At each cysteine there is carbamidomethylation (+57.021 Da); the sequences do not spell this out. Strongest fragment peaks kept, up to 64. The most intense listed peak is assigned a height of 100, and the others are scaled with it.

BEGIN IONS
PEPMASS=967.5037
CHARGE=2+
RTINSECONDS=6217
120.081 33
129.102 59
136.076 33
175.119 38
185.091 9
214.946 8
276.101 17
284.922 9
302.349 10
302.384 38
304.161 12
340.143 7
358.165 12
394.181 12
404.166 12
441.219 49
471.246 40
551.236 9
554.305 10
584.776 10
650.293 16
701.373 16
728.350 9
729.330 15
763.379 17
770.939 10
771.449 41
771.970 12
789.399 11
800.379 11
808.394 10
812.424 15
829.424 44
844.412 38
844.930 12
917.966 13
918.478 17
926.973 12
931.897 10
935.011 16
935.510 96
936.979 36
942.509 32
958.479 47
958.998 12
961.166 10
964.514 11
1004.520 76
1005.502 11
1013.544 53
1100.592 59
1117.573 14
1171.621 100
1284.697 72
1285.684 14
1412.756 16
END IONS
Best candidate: VFM(ox)QQLASALQFLHER 99%
PTMs: oxidation on M3; Elemental formula: C87H136N24O24S; Bond coverage: 14 of 15; Neutral mass: 1932.993 Da; Order taken from the database: F2-M3
Annotated peaks: 120.081 imm(F); 175.119 y1; 276.101 int. M(ox)Q; 304.161 y2; 394.181 b3; 441.219 y3; 554.305 y4; 650.293 b5; 701.373 y5; 763.379 b6; 829.424 y6; 917.966 y15^2; 942.509 y7; 958.479 prec-H2O^2; 958.998 prec-NH3^2; 1013.544 y8; 1100.592 y9; 1171.621 y10; 1284.697 y11; 1412.756 y12

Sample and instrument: Biological source: Homo sapiens. The sample: material: cultured breast cancer cells. For digestion, trypsin was used. Precursors were fragmented using HCD.